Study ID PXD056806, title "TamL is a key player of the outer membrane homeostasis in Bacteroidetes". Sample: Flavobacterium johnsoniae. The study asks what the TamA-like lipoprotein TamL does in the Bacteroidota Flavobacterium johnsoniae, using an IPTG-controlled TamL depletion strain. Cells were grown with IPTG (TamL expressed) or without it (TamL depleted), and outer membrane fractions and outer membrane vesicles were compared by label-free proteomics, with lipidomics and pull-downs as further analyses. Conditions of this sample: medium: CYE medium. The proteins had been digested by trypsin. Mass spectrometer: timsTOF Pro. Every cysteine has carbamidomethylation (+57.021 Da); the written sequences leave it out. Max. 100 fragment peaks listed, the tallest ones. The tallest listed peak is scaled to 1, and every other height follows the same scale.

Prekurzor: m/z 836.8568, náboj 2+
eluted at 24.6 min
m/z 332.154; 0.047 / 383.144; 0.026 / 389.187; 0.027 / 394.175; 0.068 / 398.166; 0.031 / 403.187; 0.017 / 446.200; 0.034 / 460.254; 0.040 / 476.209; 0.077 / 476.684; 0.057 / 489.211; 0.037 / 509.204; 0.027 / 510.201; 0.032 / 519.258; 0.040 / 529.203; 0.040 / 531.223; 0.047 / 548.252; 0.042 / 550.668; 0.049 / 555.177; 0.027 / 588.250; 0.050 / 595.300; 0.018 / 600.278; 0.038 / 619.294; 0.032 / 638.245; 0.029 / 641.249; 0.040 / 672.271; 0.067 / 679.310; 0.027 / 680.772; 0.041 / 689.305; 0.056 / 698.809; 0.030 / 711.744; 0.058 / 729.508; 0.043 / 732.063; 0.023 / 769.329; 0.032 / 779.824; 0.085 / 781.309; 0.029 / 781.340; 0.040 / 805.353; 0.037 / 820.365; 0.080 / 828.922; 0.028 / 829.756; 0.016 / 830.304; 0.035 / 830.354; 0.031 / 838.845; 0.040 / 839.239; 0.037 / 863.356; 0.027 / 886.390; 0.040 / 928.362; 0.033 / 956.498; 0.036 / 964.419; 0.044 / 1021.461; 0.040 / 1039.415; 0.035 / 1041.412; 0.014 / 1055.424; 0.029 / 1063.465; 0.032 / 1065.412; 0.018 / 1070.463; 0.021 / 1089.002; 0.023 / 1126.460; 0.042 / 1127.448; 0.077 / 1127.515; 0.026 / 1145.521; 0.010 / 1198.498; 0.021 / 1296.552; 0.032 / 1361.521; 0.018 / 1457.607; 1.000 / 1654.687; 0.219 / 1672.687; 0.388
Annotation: y(3) +CSK 394.175; y(4) +D 509.204; y(5) +E 638.245; y(9) 1055.424; y(10) +A 1126.460; y(12)(2+) +YA 680.772; y(13) +P 1457.607; y(14)(2+) +T 779.824; b(4) 476.209; b(9) 964.419; y(8)-CH4SO 863.356; y(12)-CH4SO 1296.552; y(12)-NH3(2+) 672.271; b(6)-H2O 600.278; p 1672.687
Rank 1: NTPYAAQM[Oxidation]AAEDCSK
Estimated probability: 99%
Modifications: oxidation on M8
Monoisotopic mass: 1671.6869 Da
Precursor mass error: +7.3 ppm
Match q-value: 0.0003
From protein: Small ribosomal subunit protein uS11 (rpsK, A5FN17)
Taxon: Flavobacterium johnsoniae
Measured neutral mass: 1671.699 Da
Residues whose order the peaks leave open: Q7-A9, C13-K15